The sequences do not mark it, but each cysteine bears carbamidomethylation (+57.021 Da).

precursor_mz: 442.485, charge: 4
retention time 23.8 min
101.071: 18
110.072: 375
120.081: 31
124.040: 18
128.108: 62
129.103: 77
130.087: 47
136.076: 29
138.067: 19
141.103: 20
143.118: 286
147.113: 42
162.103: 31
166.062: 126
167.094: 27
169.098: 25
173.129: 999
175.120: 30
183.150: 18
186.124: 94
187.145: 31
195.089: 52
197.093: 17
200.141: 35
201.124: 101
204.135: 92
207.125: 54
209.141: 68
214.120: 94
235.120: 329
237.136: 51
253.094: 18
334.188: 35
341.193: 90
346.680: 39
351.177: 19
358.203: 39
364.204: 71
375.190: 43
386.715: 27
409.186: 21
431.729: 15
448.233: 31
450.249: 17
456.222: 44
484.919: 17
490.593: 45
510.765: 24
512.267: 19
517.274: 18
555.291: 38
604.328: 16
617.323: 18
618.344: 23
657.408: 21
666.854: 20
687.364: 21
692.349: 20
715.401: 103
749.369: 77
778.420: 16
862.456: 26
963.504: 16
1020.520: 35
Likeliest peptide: SLPHVNVGTIGHVDHGK 90%
Mods: none; Theoretical neutral mass: 1765.9224 Da; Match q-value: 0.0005; Measured neutral mass: 1765.911 Da; Order not shown by the fragments: S1-L2, N6-V7
Fragment annotation: a(2) 173.129; imm(H) 110.072; int PH 235.120; b(2) 201.124; y(2)-18 186.124; int VN 214.120; y(2) 204.135; y(3) 341.193; y(7) 749.369; y(1)-18 129.103; int HV-28 209.141; int PH-28 207.125; int GH 195.089; int HV 237.136; y(1)-17 130.087; y(14)^3 490.593; y(4) 456.222; y(7)^2 375.190; y(1) 147.113; y(6)^2 346.680; y(5) 555.291; int PHV 334.188; y(10) 1020.520; int PHVN 448.233; int GH-28 167.094; y(8) 862.456; y(10)^2 510.765; int GHVD 409.186; y(6) 692.349; y(13)^2 666.854; int HVN 351.177; y(12)^2 617.323; int DH 253.094; int HVNV 450.249; y(9) 963.504; y(8)^2 431.729

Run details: Digestion enzyme: trypsin. The measurements used Q Exactive HF as the mass spectrometer and HCD for fragmentation.